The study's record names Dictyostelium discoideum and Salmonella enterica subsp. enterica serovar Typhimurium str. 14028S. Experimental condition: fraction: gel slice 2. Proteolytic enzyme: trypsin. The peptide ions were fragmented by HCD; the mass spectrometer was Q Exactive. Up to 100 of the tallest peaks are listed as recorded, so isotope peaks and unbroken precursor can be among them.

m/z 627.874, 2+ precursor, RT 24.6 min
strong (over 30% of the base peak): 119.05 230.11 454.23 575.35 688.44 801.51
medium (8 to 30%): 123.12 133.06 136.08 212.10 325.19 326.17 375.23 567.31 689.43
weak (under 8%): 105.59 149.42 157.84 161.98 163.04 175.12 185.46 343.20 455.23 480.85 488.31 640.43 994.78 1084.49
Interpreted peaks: {"575.35": "y5", "688.44": "y6", "230.11": "int TQ", "801.51": "y7", "454.23": "b4", "567.31": "b5", "375.23": "y3", "212.10": "int TQ-18", "326.17": "b3", "325.19": "int LTQ-18", "175.12": "y1", "343.20": "int LTQ", "455.23": "b4 13C", "488.31": "y4"}
Plausible peptides:
1. (pyro)-QLTQLISLSIR (confidence 0.99)
Formula: C56H99N15O17
Cleavages seen: 7 of 10
Species: Dictyostelium discoideum